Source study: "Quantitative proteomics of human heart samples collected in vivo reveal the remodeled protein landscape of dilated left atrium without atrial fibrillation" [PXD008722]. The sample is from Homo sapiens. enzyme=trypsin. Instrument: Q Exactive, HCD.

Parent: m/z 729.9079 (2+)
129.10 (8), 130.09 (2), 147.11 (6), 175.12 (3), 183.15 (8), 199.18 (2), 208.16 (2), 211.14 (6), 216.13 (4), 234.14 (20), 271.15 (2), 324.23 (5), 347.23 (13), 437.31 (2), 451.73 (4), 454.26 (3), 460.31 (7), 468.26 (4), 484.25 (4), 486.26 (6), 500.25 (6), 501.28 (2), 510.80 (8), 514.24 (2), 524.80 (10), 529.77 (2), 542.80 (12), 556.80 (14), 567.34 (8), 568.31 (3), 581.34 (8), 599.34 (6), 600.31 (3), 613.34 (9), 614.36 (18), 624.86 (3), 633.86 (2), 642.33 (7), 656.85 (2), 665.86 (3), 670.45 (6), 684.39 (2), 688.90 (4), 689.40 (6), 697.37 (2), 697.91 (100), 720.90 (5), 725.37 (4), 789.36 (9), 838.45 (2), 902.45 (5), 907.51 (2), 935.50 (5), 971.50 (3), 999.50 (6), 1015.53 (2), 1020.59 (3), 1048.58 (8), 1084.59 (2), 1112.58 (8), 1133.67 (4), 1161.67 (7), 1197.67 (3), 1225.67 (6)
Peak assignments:
697.91 → precursor-CH4SO 2+
234.14 → y2
556.80 → b10 2+
347.23 → y3
789.36 → b7
613.34 → b11 2+
1112.58 → b10
1048.58 → b10-CH4SO
129.10 → y1-H2O
1161.67 → b11-CH4SO
460.31 → y4
642.33 → b6
500.25 → b9 2+
1225.67 → b11
670.45 → y6
999.50 → b9
147.11 → y1
935.50 → b9-CH4SO
720.90 → precursor-H2O 2+
324.23 → internal-PIL
725.37 → b7-CH4SO
216.13 → y2-H2O
1197.67 → a11
514.24 → b5
656.85 → b12 2+
130.09 → y1-NH3
1084.59 → a10
271.15 → b3
437.31 → internal-PILI
Proposed sequence: GGRENKM[Oxidation]PILISK
Match confidence: near certain
Calculated monoisotopic mass: 1457.8024 Da; Explained intensity: 63%; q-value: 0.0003; From protein: Alpha-1-syntrophin (SNTA1, Q13424); Location: 104-116